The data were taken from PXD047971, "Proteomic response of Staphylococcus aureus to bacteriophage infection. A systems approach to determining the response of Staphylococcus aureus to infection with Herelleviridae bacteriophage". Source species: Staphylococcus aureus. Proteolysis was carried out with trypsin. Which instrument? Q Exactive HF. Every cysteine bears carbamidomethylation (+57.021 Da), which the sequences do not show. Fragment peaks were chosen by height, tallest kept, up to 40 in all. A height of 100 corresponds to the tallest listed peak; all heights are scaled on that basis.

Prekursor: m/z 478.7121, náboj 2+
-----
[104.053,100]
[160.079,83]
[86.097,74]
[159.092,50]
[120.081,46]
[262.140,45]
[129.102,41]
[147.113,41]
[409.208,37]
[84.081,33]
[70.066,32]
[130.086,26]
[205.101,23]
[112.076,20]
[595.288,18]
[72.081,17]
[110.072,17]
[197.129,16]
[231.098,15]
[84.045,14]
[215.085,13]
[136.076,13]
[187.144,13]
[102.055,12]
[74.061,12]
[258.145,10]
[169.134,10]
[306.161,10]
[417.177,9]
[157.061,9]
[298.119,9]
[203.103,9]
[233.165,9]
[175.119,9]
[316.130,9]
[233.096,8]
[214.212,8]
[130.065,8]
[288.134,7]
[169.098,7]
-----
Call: MTEWFDK
Est. probability: 99%
Molecular formula: C44H61N9O13S; Error: -1.4 ppm; Explained intensity: 61%; Backbone bonds with an ion: 5 of 6; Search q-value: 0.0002; Source protein: tRNA (guanine-N(7)-)-methyltransferase (trmB, P67500); Protein positions: 30-36; Observed mass: 955.410 Da
Matched peaks:
147.113 → y1+
262.140 → y2+
409.208 → y3+
595.288 → y4+
233.096 → b2+
129.102 → y1-H2O+
130.086 → y1-NH3+
215.085 → b2-H2O+
205.101 → a2+
203.103 → int TE-CO
231.098 → int TE
288.134 → int EW-CO
298.119 → int EW-H2O
316.130 → int EW
417.177 → int TEW
74.061 → imm T
84.045 → imm E-H2O
84.081 → imm K-NH3
102.055 → imm E
104.053 → imm M
120.081 → imm F
159.092 → imm W